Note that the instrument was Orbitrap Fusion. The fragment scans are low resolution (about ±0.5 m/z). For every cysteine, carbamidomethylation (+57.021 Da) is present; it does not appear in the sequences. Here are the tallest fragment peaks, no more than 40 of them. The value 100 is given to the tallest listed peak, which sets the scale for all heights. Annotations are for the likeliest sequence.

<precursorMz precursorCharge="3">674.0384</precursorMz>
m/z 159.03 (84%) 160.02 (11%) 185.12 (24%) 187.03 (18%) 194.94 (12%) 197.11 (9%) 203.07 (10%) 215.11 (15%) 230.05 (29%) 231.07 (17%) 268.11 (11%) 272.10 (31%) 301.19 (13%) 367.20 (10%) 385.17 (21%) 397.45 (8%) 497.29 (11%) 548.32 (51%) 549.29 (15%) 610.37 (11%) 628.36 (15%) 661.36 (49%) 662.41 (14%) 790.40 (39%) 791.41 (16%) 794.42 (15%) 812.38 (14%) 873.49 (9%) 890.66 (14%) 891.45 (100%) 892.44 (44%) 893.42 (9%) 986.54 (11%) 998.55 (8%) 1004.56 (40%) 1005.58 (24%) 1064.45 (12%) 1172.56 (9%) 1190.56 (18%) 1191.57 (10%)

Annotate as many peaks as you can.
159.03 imm. W | 185.12 y1 | 230.05 b2 | 272.10 y2 | 301.19 b3 | 367.20 y3-H2O | 385.17 y3 | 497.29 b5-H2O | 548.32 y4 | 549.29 y4 13C | 610.37 b6-H2O | 628.36 b6 | 661.36 y5 | 662.41 y5 13C | 790.40 y6 | 791.41 y6 13C | 812.38 b8-H2O | 873.49 y7-H2O | 891.45 y7 | 892.44 y7 13C | 986.54 y8-H2O | 998.55 b9-H2O | 1004.56 y8 | 1005.58 y8 13C | 1172.56 y9-H2O | 1190.56 y9 | 1191.57 y9 13C

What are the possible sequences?
TQATLLTTWLTELYLSR(+10.01) [secure, 99%]

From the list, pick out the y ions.
y1, y2, y3, y4, y5, y6, y7, y8 and y9.

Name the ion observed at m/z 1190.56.
m/z 1190.56, ion y9, the last 9 residues (WLTELYLSR), charge 1+.